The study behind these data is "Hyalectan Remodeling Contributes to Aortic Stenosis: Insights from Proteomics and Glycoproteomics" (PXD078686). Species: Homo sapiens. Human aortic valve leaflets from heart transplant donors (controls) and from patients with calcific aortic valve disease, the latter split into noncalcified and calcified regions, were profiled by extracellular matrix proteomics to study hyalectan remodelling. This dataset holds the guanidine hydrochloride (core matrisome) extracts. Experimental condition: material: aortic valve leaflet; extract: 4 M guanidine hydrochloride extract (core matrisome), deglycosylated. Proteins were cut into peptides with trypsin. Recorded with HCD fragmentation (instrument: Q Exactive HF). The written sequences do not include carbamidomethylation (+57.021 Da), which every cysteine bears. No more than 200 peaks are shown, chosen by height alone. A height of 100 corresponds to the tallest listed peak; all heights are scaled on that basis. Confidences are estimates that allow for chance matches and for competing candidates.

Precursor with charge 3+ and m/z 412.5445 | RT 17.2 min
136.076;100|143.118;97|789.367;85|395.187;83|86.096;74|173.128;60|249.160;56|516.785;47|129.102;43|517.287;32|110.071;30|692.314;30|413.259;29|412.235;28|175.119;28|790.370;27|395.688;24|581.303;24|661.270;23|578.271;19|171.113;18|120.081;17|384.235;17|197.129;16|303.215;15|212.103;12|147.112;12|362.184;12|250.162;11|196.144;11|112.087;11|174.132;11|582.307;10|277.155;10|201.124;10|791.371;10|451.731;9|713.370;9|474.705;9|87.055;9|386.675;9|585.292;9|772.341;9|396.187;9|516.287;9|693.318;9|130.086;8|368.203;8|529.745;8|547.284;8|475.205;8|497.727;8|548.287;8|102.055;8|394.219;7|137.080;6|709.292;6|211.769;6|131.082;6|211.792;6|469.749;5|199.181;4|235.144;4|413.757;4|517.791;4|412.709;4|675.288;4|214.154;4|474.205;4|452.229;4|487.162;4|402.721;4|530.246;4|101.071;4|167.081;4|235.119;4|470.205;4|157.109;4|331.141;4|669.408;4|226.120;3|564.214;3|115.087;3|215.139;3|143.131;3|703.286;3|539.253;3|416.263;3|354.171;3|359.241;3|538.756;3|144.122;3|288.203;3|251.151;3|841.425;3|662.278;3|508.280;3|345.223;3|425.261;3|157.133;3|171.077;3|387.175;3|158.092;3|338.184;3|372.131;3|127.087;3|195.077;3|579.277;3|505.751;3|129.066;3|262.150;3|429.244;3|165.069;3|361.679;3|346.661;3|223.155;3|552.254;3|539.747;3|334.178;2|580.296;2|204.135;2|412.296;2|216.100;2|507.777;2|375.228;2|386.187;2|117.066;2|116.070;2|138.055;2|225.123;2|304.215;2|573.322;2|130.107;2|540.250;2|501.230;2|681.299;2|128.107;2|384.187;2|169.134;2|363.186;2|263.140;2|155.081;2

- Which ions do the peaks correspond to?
  y1 at 147.11, y2 at 303.22, y4 at 578.27, y5 at 692.31, y5++ at 346.66, y6 at 789.37, y6++ at 395.19, y7++ at 451.73, b2 at 171.11, b3 at 334.18, y1-H2O at 129.10, y1-NH3 at 130.09, y5-NH3 at 675.29, y6-NH3 at 772.34, y6-H2O++ at 386.19, y6-NH3++ at 386.68, b4-H2O at 429.24, a2 at 143.12, internal-PN at 212.10, internal-VY-CO at 235.14, internal-YL-CO at 249.16, internal-VY at 263.14, internal-YL at 277.16, internal-PNC at 372.13, internal-PNCD at 487.16, L/I immonium at 86.10, N immonium at 87.06, R-NH3 immonium at 112.09, Y immonium at 136.08, y1-H2O isotope at 130.11, Y immonium isotope at 137.08, a2 isotope at 144.12, internal-YL-CO isotope at 250.16, y6-NH3++ isotope at 387.18, y6++ isotope at 395.69, y6++ 2nd isotope at 396.19, y7++ isotope at 452.23, y4 isotope at 579.28, y5 isotope at 693.32, y6 isotope at 790.37, y6 2nd isotope at 791.37

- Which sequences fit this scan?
  AVYLPNCDRK - near certain, 99%

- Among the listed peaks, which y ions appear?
  y1, y2, y4, y5, y6 and y7.

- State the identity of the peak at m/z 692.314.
  The ion at m/z 692.314 is y5, corresponding to the last 5 residues (NCDRK), charge 1+.